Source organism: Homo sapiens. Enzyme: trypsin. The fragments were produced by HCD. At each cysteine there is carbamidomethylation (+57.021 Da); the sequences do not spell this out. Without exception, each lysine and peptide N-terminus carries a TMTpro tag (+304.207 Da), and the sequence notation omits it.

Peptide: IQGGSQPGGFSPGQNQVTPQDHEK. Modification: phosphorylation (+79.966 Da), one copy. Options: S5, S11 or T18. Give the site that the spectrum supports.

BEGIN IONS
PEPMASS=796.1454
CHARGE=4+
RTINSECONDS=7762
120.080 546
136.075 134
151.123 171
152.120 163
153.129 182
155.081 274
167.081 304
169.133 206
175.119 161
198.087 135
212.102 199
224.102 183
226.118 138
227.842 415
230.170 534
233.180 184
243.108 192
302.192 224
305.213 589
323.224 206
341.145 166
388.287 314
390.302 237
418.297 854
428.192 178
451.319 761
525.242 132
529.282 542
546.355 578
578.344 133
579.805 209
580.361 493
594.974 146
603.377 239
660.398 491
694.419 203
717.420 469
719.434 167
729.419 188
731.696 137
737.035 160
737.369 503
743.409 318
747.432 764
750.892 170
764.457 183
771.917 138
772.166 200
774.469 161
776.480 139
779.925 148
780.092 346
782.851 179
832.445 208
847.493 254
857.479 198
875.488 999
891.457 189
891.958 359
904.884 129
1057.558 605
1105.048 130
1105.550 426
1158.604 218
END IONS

A modification at S11 accounts for b5+ at 747.432 and b6+ at 875.488, whereas one at S5 does not. The signal assigned to y7++ at 579.805, y13++ at 891.457 and y7+ at 1158.604 is compatible with S11 and not with T18. The peptide is IQGGSQPGGFS[+79.9663]PGQNQVTPQDHEK; the site is S11.

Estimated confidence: 99%
Peak annotations: 451.32 (y1+) | 580.36 (y2+) | 717.42 (y3+) | 832.45 (y4+) | 1057.56 (y6+) | 529.28 (y6++) | 1158.60 (y7+) | 579.81 (y7++) | 891.46 (y13++) | 418.30 (b1+) | 546.36 (b2+) | 603.38 (b3+) | 660.40 (b4+) | 747.43 (b5+) | 875.49 (b6+) | 1105.05 (y18-H3PO4++) | 729.42 (b5-H2O+) | 857.48 (b6-H2O+) | 390.30 (a1+) | 719.43 (a5+) | 847.49 (a6+) | 155.08 (internal-PG) | 212.10 (internal-PGG) | 226.12 (internal-QP) | 243.11 (internal-QN) | 341.15 (internal-PQD) | 525.24 (internal-PGQNQ) | 120.08 (imm F) | 305.21 (intact tag) | 891.96 (y13++ iso1)